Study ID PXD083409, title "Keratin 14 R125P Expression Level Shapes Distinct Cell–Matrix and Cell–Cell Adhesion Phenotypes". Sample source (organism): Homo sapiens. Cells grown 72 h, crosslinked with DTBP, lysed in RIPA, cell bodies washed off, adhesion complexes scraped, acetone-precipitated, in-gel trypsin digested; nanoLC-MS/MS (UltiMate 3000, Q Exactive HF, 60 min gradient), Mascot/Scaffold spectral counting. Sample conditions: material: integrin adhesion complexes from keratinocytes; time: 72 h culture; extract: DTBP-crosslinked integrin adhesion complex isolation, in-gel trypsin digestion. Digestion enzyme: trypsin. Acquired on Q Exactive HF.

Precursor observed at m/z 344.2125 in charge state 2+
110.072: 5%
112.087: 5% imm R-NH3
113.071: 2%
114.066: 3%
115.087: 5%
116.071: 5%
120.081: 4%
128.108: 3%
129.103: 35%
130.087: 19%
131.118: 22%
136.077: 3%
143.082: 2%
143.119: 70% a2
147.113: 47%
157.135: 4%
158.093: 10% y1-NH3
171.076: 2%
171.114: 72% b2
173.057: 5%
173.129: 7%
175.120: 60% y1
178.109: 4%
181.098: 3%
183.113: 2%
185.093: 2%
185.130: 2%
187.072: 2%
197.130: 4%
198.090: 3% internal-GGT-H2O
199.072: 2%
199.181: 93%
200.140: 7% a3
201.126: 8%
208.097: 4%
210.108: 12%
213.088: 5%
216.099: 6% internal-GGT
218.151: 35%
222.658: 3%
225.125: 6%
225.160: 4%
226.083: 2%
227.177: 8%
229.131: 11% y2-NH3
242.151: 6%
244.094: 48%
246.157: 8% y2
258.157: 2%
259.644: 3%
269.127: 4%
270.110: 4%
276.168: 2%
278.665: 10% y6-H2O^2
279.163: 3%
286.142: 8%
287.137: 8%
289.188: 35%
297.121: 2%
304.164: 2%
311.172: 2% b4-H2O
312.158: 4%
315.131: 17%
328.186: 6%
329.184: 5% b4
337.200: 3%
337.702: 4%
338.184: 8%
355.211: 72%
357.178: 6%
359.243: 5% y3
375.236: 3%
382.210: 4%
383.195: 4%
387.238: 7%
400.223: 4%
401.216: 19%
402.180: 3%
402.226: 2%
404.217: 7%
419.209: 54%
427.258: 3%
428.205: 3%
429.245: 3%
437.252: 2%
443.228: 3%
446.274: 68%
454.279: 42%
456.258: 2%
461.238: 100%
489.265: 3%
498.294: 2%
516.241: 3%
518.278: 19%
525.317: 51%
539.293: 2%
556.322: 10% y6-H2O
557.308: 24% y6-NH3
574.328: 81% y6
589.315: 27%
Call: LGGTLAR, 60%; or something unlisted, 40%